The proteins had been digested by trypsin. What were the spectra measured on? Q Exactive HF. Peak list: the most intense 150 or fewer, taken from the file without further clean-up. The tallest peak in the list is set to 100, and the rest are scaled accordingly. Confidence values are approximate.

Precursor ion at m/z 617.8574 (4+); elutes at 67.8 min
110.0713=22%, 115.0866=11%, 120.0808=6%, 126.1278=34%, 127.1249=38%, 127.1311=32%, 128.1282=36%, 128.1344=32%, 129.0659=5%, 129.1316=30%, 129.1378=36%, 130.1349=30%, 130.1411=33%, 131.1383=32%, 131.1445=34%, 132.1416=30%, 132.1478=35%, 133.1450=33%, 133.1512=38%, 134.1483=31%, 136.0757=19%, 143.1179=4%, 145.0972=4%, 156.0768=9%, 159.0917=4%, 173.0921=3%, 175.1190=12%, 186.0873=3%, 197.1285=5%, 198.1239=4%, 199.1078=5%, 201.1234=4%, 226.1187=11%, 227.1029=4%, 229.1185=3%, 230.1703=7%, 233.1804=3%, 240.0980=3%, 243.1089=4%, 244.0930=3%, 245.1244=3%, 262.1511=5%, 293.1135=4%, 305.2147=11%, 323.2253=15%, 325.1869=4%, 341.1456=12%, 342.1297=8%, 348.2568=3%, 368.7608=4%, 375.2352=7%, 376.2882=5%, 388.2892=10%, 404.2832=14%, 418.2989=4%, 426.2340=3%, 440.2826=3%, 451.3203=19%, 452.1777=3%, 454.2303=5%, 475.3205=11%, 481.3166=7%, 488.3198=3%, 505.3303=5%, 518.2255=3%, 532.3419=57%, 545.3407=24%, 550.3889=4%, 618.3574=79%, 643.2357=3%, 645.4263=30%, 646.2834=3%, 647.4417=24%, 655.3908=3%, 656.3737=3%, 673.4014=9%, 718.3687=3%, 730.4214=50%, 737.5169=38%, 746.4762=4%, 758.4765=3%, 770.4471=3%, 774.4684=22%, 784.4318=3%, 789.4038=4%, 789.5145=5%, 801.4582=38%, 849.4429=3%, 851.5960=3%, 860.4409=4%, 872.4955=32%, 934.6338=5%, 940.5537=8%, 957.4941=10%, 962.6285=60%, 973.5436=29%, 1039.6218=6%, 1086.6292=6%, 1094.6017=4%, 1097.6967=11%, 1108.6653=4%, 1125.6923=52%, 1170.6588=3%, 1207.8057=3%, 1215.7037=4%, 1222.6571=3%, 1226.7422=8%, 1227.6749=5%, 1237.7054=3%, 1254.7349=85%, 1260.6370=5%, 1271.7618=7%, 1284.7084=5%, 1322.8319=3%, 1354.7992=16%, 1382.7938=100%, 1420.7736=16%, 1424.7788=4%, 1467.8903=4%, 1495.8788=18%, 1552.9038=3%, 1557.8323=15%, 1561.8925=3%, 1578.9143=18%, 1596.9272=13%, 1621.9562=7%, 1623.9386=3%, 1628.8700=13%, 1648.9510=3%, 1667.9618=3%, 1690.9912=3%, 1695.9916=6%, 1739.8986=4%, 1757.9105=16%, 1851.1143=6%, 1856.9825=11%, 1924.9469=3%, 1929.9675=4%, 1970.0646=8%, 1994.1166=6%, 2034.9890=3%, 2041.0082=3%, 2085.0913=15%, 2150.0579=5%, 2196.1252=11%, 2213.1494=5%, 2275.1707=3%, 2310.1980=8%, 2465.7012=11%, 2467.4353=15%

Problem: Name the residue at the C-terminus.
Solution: Arginine, R.

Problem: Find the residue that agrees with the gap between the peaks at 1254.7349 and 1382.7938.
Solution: gap=128.0589; residue=glutamine (Q); residue mass=128.0586

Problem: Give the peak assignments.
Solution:
| m/z | ion |
|---|---|
| 175.1190 | y(1) |
| 262.1511 | y(2) |
| 375.2352 | y(3) |
| 488.3198 | y(4) |
| 545.3407 | y(5) |
| 673.4014 | y(6) |
| 730.4214 | y(7) |
| 801.4582 | y(8) |
| 872.4955 | y(9) |
| 973.5436 | y(10) |
| 1086.6292 | y(11) |
| 737.5169 | b(1) |
| 962.6285 | b(3) |
| 1125.6923 | b(4) |
| 1254.7349 | b(5) |
| 1382.7938 | b(6) |
| 1495.8788 | b(7) |
| 1596.9272 | b(8) |
| 1667.9618 | b(9) |
| 245.1244 | y(2)-NH3 |
| 655.3908 | y(6)-H2O |
| 656.3737 | y(6)-NH3 |
| 784.4318 | y(8)-NH3 |
| 1108.6653 | b(4)-NH3 |
| 1237.7054 | b(5)-NH3 |
| 1578.9143 | b(8)-H2O |
| 934.6338 | a(3) |
| 1097.6967 | a(4) |
| 1226.7422 | a(5) |
| 1354.7992 | a(6) |
| 1467.8903 | a(7) |
| 129.0659 | AG internal |
| 145.0972 | TA-CO internal |
| 173.0921 | TA internal |
| 186.0873 | GQ internal |
| 198.1239 | PQ-CO internal |
| 201.1234 | LS internal |
| 226.1187 | PQ internal |
| 243.1089 | GQG internal |
| 293.1135 | YE internal |
| 518.2255 | PQYE internal |
| 646.2834 | PQYEQ internal |
| 136.0757 | immonium Y |
| 305.2147 | whole tag |
| 126.1278 | reporter |
| 127.1249 | reporter |
| 127.1311 | reporter |
| 128.1282 | reporter |
| 128.1344 | reporter |
| 129.1316 | reporter |
| 129.1378 | reporter |
| 130.1349 | reporter |
| 130.1411 | reporter |
| 131.1383 | reporter |
| 131.1445 | reporter |
| 132.1416 | reporter |
| 132.1478 | reporter |
| 133.1450 | reporter |
| 133.1512 | reporter |
| 134.1483 | reporter |

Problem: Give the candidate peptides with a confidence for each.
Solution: (tmtpro)-K(tmtpro)PQYEQLTAAGQGILSR - very strong, 99%

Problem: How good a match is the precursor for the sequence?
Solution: Calculated m/z: 617.8584; error: -1.6 ppm.

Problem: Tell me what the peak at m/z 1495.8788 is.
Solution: The peak at m/z 1495.8788 comes from b(7), that is, the first 7 residues (KPQYEQL), charge 1+.

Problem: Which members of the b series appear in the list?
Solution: b1, b3, b4, b5, b6, b7, b8 and b9.

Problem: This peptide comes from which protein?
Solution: Dystonin (Dst, A0A8I5ZQD4), residues 4772 to 4788 (shared; other genes: 1).